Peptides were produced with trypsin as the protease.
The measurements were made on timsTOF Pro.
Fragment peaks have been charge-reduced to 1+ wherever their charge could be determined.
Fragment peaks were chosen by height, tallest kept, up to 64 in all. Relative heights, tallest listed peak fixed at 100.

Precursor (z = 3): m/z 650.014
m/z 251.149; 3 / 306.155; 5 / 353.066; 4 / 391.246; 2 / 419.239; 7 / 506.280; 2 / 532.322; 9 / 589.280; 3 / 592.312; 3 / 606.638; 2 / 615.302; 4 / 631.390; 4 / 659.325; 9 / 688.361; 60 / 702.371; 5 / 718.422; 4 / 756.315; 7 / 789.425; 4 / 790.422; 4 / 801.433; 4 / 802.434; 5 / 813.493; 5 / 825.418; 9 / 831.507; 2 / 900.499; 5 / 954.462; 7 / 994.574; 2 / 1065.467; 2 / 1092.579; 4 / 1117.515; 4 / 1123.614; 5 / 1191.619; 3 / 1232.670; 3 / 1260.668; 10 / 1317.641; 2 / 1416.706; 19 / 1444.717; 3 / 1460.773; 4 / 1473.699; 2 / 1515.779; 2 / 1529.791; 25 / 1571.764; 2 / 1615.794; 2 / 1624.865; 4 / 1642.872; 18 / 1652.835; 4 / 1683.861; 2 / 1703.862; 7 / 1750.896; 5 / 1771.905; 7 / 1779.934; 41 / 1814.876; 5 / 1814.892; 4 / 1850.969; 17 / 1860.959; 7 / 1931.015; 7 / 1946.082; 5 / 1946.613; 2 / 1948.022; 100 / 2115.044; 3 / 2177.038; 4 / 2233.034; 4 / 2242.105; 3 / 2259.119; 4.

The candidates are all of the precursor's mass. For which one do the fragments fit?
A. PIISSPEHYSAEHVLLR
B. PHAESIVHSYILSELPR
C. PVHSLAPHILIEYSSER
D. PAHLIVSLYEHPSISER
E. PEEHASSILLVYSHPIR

Choice D (PAHLIVSLYEHPSISER). The b and y ion matches total 1 for A, 3 for B, 1 for C, 20 for D and 1 for E.

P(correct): 99%
Annotated peaks: 688.361 y6; 825.418 y7; 954.462 y8; 1117.515 y9; 1317.641 y11; 659.325 y11^2; 1416.706 y12; 1529.791 y13; 1642.872 y14; 1779.934 y15; 1850.969 y16; 306.155 b3; 419.239 b4; 532.322 b5; 631.390 b6; 718.422 b7; 831.507 b8; 994.574 b9; 1123.614 b10; 1260.668 b11; 1624.865 y14-H2O; 813.493 b8-H2O; 391.246 a4; 1232.670 a11; 1948.022 precursor; 251.149 int. HL